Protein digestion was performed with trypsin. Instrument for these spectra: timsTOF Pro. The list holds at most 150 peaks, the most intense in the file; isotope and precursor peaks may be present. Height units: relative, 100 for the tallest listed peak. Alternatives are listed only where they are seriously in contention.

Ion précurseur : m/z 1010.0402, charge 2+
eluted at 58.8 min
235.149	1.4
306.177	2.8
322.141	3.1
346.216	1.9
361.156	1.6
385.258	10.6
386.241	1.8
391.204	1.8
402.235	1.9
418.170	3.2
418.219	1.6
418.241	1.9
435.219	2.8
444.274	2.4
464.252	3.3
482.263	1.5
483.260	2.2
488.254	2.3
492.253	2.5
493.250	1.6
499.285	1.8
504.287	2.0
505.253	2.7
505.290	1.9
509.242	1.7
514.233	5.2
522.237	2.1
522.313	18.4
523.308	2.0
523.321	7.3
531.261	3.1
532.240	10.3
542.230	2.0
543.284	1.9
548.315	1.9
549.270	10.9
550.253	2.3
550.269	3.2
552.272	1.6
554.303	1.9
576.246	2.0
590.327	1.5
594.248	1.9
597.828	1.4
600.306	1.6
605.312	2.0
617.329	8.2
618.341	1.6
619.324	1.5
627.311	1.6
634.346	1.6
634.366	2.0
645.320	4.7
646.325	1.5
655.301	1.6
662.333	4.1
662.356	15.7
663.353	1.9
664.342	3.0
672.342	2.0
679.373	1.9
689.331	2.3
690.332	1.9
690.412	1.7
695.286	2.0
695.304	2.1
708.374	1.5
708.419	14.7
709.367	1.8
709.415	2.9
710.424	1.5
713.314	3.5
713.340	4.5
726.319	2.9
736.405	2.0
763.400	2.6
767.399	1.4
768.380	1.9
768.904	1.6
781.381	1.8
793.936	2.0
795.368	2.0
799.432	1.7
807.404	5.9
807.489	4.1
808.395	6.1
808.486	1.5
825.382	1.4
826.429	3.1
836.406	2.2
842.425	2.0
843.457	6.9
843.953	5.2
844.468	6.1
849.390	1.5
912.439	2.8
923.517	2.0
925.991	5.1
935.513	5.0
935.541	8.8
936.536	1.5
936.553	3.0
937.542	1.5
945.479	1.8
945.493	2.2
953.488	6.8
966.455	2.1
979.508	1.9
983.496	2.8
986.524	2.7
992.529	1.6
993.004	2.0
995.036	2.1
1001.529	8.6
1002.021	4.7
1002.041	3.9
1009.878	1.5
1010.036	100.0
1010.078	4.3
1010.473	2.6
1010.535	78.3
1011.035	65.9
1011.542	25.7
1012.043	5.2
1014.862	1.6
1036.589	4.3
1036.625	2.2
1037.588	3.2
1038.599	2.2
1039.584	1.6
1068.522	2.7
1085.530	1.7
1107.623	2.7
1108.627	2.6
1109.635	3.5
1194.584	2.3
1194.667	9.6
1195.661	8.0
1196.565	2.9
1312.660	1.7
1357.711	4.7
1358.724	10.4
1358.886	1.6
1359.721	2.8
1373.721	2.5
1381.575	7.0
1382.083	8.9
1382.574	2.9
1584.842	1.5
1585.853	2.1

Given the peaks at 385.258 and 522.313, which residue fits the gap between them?
Taking the difference yields 137.055, in agreement with histidine (H), residue mass 137.059.

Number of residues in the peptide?
The peptide is 18 residues long.

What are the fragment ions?
a3: 306.18
int GYT: 322.14
y3: 385.26
b4: 435.22
y4: 522.31
y4 iso1: 523.32
b5-H2O: 531.26
b5-NH3: 532.24
b5: 549.27
b5 iso1: 550.27
y11^2: 597.83
b6-NH3: 645.32
b6-NH3 iso1: 646.33
b6: 662.36
y12^2: 679.37
y6-H2O: 690.41
y6: 708.42
b7-H2O: 807.40
y7: 807.49
b7-NH3: 808.40
y7 iso1: 808.49
y15^2: 843.46
y15^2 iso1: 843.95
b8: 912.44
y8: 935.54
y8 iso1: 936.55
y17^2: 953.49
b9-NH3: 966.46
b9: 983.50
prec-NH3^2: 1001.53
prec^2: 1010.04
prec^2 iso1: 1010.54
prec^2 iso2: 1011.04
prec^2 iso3: 1011.54
y9: 1036.59
y9 iso1: 1037.59
y9 iso2: 1038.60
y10: 1107.62
y10 iso1: 1108.63
y10 iso2: 1109.64
b11-H2O: 1194.58
y11: 1194.67
y11 iso1: 1195.66
y12: 1357.71
y14: 1584.84
y14 iso1: 1585.85

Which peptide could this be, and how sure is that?
IGYTNLYSATQVSVHPLR [0.99]

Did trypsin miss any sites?
Count: 0.